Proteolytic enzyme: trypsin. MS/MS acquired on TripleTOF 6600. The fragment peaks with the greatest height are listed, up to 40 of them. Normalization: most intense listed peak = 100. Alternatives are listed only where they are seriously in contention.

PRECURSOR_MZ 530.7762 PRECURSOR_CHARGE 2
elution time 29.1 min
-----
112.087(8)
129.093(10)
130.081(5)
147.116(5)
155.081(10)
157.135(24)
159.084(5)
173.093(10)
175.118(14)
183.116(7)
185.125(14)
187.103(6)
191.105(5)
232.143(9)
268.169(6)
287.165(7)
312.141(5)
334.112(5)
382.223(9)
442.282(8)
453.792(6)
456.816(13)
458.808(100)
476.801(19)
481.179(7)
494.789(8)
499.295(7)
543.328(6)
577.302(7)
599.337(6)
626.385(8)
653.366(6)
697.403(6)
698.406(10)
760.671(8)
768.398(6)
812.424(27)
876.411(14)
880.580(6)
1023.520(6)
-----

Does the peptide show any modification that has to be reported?
Yes, the following: oxidation on M5.

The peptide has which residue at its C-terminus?
It is arginine (R).

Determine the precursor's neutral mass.
Taking the proton mass 1.00728 off the m/z and then multiplying by 2 gives 1059.538 Da.

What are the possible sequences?
#1 AIDAM(ox)TPIGR (99%)

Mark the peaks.
812.424 y8-CH4SO, 157.135 a2, 175.118 y1, 185.125 b2, 876.411 y8, 232.143 y2, 112.087 imm R-NH3, 442.282 y4, 697.403 y7-CH4SO, 543.328 y5

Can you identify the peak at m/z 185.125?
Identity of m/z 185.125: b2 - the first 2 residues (AI), charge 1+.

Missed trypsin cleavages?
None present.

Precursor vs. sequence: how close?
The theoretical value, m/z 530.7764, yields a relative error of -0.4 ppm.